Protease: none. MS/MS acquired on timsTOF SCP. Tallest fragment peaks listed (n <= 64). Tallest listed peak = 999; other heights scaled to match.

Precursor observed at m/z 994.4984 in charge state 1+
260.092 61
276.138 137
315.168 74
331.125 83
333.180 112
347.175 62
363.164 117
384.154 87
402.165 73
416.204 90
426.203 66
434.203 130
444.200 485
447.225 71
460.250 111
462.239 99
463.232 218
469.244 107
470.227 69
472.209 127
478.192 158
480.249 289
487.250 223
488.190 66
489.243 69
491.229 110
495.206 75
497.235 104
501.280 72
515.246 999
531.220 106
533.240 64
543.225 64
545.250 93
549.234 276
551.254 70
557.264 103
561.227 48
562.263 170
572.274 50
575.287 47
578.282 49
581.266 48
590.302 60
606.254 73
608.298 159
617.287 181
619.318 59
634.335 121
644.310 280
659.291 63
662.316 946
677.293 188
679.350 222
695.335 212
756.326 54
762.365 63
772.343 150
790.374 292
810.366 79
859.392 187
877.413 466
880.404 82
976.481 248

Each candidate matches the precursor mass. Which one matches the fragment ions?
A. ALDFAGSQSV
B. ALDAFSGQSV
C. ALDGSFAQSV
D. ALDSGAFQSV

Option: D; peptide: ALDSGAFQSV.

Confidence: confident, 99%
Assigned peaks: 260.09 int DSG, 276.14 int FQ, 315.17 y3-H2O+, 331.13 int DSGA, 333.18 y3+, 347.18 int AFQ, 363.16 int FQS, 426.20 b5-H2O+, 434.20 int AFQS, 444.20 b5+, 462.24 y4-H2O+, 480.25 y4+, 487.25 a6+, 497.24 b6-H2O+, 515.25 b6+, 590.30 y6-H2O+, 608.30 y6+, 644.31 b7-H2O+, 662.32 b7+, 695.34 y7+, 772.34 b8-H2O+, 790.37 b8+, 810.37 y8+, 859.39 b9-H2O+, 877.41 b9+, 976.48 prec-H2O+